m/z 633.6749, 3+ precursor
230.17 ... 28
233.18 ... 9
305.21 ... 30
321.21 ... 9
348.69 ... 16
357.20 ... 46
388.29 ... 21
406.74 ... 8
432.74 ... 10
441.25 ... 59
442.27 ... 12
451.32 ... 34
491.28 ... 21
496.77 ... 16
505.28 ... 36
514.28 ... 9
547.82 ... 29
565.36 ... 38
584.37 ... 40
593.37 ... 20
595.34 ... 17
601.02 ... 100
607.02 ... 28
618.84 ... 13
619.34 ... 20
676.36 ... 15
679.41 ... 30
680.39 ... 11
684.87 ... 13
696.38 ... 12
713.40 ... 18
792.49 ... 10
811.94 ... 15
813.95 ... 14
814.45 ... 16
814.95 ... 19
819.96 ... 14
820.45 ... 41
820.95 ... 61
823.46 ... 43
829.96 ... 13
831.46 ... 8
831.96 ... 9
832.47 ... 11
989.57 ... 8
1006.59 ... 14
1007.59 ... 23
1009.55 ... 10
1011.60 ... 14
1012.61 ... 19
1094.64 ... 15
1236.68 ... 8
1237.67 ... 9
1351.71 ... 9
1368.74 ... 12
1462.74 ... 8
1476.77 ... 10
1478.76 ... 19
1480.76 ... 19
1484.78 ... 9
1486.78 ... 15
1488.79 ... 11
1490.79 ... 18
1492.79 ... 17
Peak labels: cleaved tag 305.21, b3-NH3^2 348.69, b3^2 357.20, b4^2 406.74, b5-H3PO4^2 441.25, b1 442.27, y1 451.32, b6-H3PO4^2 505.28, y2 565.36, p-H3PO4^3 601.02, b8-H3PO4^2 618.84, y3 679.41, y9-H3PO4^2 680.39, b3-NH3 696.38, b3 713.40, y4 792.49, y6-H3PO4 989.57, b6-H3PO4 1009.55, b8-H3PO4 1236.68
Top candidate: [+304.2071]-HRDVS[+79.9663]QINNK[+304.2071] (very strong)
Precursor error: +0.4 ppm; Bonds covered: 7 of 9; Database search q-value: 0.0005; Measured neutral mass: 1898.003 Da; Residues the ladder does not order: R2-D3, S5-Q6

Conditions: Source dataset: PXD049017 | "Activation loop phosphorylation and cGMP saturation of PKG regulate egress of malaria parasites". Sample organism: Plasmodium falciparum 3D7. Sample conditions: strain: 3D7; material: schizonts; treatment: compound 2 for 2 h then washout for 15 min; extract: phosphopeptides (SMOAC TiO2 and Fe-NTA), high pH reversed-phase fraction; tmt mix: PKG-GFP control, pkg T695A and pkg T695E lines (rapamycin treated), 3 biological x 2 technical replicates; fraction: 4. The digest was prepared with trypsin. The peptide ions were fragmented by HCD; the mass spectrometer was Orbitrap Eclipse.